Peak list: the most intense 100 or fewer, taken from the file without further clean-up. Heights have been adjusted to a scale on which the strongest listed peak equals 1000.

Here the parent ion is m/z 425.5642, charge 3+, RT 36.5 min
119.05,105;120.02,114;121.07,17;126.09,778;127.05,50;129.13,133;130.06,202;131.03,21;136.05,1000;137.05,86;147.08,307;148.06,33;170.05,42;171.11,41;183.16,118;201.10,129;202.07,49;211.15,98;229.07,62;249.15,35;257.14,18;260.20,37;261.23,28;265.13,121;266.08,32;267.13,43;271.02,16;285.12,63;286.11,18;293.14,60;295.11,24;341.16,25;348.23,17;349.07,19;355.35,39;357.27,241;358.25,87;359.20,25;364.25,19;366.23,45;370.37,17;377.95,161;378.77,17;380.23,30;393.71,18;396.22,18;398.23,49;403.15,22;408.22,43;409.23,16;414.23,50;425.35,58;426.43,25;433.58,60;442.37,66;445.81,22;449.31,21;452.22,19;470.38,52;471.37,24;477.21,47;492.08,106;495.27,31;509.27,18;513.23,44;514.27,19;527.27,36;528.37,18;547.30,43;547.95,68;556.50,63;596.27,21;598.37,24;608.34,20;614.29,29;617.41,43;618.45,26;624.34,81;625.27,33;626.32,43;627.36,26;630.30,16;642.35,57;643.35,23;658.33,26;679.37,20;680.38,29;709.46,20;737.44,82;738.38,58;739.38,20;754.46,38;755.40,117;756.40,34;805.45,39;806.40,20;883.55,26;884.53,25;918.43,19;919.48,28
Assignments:
- y1, 147.08
- y2, 260.20
- y3, 357.27
- y4, 470.38
- y5, 617.41
- y6, 754.46
- y6++, 377.95
- y7, 883.55
- y8++, 492.08
- b2, 293.14
- b5, 658.33
- b6, 805.45
- y1-H2O, 129.13
- y1-NH3, 130.06
- y6-NH3, 737.44
- a2, 265.13
- F immonium, 120.02
- Y immonium, 136.05
- b6 13C, 806.40
ID: YEVEHFIPIK
Match confidence: confident
PTMs: none
Precursor error: +0.1 ppm
Explained intensity: 42%
Bond coverage: 8 of 9
Organism: Ruminiclostridium cellulolyticum

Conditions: Conditions of this sample: organism: Ruminiclostridium cellulolyticum + Desulfovibrio vulgaris + Methanospirillum hungatei + Methanosaeta concilii; strain: H10 + Hildenborough + JF-1 + GP6; material: cells (quad-culture cell pellet); medium: modified VM medium with 10 g/L cellulose. Digestion was done with trypsin. Instrument = LTQ Orbitrap Elite; fragmentation = HCD. MS2 resolution: low (0.5 m/z tolerance).